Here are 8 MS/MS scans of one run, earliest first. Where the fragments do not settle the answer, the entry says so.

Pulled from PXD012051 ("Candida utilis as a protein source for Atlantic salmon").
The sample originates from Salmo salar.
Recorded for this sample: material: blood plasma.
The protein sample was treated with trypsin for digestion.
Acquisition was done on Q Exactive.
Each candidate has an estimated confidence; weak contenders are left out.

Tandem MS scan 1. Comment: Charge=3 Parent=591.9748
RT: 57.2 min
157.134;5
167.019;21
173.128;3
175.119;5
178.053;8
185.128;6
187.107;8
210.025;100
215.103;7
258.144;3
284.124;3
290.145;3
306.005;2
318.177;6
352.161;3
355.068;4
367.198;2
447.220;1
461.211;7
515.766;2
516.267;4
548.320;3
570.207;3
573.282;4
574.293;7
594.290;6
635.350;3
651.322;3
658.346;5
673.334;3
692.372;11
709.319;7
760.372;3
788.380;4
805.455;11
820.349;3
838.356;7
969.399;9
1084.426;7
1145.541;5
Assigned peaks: 367.198 [y3], 651.322 [y5], 788.380 [y6], 515.766 [y8²⁺], 1145.541 [y9], 573.282 [y9²⁺], 673.334 [y11²⁺], 185.128 [b2], 157.134 [a2]
Best candidate: LAMLSIN[Deamidated]NKHFHGYK
Confidence: 0.80
Other possibilities: LAMLSINN[Deamidated]KHFHGYK, 0.10
Too few site-determining ions to place the modification firmly.
Neutral mass: 1772.903 Da

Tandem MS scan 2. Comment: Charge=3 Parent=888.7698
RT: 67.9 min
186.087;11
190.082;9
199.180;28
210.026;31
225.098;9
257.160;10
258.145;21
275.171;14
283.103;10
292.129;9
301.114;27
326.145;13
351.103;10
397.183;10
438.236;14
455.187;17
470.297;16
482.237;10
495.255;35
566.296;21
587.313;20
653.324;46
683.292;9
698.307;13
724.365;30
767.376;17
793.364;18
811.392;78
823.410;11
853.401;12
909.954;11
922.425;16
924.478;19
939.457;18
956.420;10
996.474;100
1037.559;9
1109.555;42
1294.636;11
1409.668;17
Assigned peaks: 275.171 [y2], 438.236 [y3], 495.255 [y4], 566.296 [y5], 653.324 [y6], 724.365 [y7], 811.392 [y8], 939.457 [y9], 996.474 [y10], 1109.555 [y11], 1294.636 [y13], 1409.668 [y14], 470.297 [b4], 924.478 [b8], 1037.559 [b9], 257.160 [y2-H2O], 258.145 [y2-NH3], 922.425 [y9-NH3], 199.180 [a2], 186.087 [int GQ], 292.129 [int YQ], 301.114 [int N[Deamidated]GQ], 326.145 [int PNN], 455.187 [int PNNE]
Best candidate: LLKDPNNELSMN[Deamidated]GQLGQSASAGYQK
Confidence: 0.98
Other possibilities: none in contention
Mods: deamidation on N12 | Formula: C112H182N32O41S | Neutral mass: 2663.288 Da | Residues whose order the peaks leave open: L1-D4, P5-E8, S10-M11, G13-Q14, Q24-K25

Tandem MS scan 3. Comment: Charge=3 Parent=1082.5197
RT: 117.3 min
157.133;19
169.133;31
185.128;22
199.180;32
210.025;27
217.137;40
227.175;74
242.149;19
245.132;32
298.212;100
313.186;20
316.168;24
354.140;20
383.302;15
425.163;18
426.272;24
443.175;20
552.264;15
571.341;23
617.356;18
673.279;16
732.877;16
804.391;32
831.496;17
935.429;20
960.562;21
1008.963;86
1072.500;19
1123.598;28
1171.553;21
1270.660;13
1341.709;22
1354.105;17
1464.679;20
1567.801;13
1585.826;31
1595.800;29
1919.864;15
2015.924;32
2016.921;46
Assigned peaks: nothing assigned
Best candidate: unassigned
Neutral mass: 3244.537 Da

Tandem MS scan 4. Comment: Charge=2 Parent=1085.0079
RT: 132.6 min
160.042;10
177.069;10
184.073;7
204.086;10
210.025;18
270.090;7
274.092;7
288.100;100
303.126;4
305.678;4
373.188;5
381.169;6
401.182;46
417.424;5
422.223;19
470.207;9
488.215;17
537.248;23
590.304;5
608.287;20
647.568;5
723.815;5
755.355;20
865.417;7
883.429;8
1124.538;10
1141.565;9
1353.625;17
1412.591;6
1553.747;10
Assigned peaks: 422.223 [y4], 537.248 [y5], 608.287 [y6], 755.355 [y7], 1353.625 [y12], 1553.747 [y14], 160.042 [b1], 288.100 [b2], 401.182 [b3], 488.215 [b4], 270.090 [b2-H2O], 470.207 [b4-H2O], 373.188 [a3], 303.126 [int SQS]
Best candidate: [Formyl]-MQLSQSLDNLQQFADSTSK
Confidence: 0.90
Other possibilities: none in contention
Mods: formylation on the N-terminus | Formula: C90H145N25O35S | Neutral mass: 2168.001 Da | Residues whose order the peaks leave open: S6-L7, D8-Q12, S16-K19

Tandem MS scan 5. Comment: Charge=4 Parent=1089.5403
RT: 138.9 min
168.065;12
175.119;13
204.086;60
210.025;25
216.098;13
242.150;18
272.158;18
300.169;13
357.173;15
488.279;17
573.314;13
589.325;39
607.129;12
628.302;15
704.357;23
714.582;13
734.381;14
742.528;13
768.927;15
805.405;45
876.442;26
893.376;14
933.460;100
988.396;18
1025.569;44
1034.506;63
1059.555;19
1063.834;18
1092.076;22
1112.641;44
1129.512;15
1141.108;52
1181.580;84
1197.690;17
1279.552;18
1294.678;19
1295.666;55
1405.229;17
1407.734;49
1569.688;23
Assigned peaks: 488.279 [y4], 589.325 [y5], 704.357 [y6], 805.405 [y7], 876.442 [y8], 933.460 [y9], 1034.506 [y10], 1181.580 [y11], 1294.678 [y12], 1407.734 [y13], 1025.569 [y19²⁺], 272.158 [b3], 1569.688 [b14-NH3], 216.098 [int NT], 242.150 [int IQ], 357.173 [int IQD]
Best candidate: SAIQDYSDEGTQKYDMQIVMSLNTVKLIFTGATDTNNLK with an M+2 precursor
Confidence: 0.75
Other possibilities: SAIQDYSDEGTQKYDMQIVMSLN[Deamidated]TVKLIFTGATDTNNLK with an M+1 precursor, 0.10
The extra dalton could be deamidation or an isotope peak.
Neutral mass: 4354.132 Da (M+2 peak)

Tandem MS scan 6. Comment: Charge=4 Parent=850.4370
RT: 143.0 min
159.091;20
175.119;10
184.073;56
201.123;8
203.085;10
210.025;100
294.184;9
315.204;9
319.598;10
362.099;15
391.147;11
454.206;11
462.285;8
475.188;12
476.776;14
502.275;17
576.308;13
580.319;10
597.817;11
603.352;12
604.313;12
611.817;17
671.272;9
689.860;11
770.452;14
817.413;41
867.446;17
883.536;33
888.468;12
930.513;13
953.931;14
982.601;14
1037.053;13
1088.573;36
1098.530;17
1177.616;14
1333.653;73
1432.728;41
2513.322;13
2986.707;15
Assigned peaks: 294.184 [y2], 502.275 [y4], 817.413 [y7], 930.513 [y8], 1088.573 [y10], 1333.653 [y13], 1432.728 [y14], 867.446 [b9], 576.308 [b12²⁺], 611.817 [b13²⁺], 689.860 [b15²⁺], 362.099 [int MDD], 475.188 [int LMDD]
Best candidate: KHGGVIM[Oxidation]GAIGNAVGLMDDLVGGMSALSDLHAFK with an M+1 precursor
Confidence: 0.85
Other possibilities: KH[Oxidation]GGVIMGAIGNAVGLMDDLVGGMSALSDLHAFK with an M+1 precursor, 0.05
Too few site-determining ions to place the modification firmly.
Mods: oxidation on M7 | Formula: C147H241N41O45S3 | Neutral mass: 3397.719 Da (M+1 peak) | Residues whose order the peaks leave open: K1-A9, I10-N12, V14-G15, L16-L20, G22-M24, S25-A26, S28-L30, H31-A32, F33-K34

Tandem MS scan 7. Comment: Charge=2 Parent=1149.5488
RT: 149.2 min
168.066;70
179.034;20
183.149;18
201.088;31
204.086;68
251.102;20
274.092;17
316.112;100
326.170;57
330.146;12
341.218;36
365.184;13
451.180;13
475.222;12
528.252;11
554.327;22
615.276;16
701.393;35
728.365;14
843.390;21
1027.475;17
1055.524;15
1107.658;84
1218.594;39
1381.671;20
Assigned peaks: 365.184 [y3], 528.252 [y4], 615.276 [y5], 728.365 [y6], 843.390 [y7], 1055.524 [y9], 1218.594 [y10], 1381.671 [y11], 201.088 [b2], 316.112 [b3], 326.170 [int PID]
Best candidate: AEDYPIDLYYLVDLSYSMK
Confidence: 0.99
Other possibilities: none in contention
Mods: none | Formula: C107H156N20O34S | Neutral mass: 2297.083 Da | Residues whose order the peaks leave open: A1-E2, Y4-L8, L11-V12, S17-K19

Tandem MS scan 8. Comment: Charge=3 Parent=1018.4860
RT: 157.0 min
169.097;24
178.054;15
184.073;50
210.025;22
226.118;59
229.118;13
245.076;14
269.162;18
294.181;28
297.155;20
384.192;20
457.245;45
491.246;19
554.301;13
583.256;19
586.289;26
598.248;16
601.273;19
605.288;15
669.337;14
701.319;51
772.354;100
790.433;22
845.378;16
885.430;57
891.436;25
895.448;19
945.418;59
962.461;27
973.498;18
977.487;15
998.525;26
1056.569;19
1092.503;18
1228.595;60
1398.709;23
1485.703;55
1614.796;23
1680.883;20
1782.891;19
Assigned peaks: 294.181 [y2], 457.245 [y3], 586.289 [y4], 701.319 [y5], 772.354 [y6], 885.430 [y7], 998.525 [y8], 1228.595 [y10], 1485.703 [y13], 891.436 [y17²⁺], 962.461 [b9], 491.246 [y8-NH3²⁺], 601.273 [b6-NH3], 845.378 [b8-H2O], 945.418 [b9-NH3], 1092.503 [b10-NH3], 169.097 [int PA], 226.118 [int PAG], 229.118 [int LN[Deamidated]], 245.076 [int DE], 297.155 [int PAGA], 384.192 [int PAGAS]
Best candidate: QSAMSIMNVFYPAGASGLN[Deamidated]DLIADEYFK
Confidence: 0.85
Other possibilities: none in contention
Mods: deamidation on N19 | Formula: C137H205N31O44S2 | Neutral mass: 3052.436 Da | Residues whose order the peaks leave open: Q1-V9, F10-Y11, P12-A15, S16-L18, N19-D20, F27-K28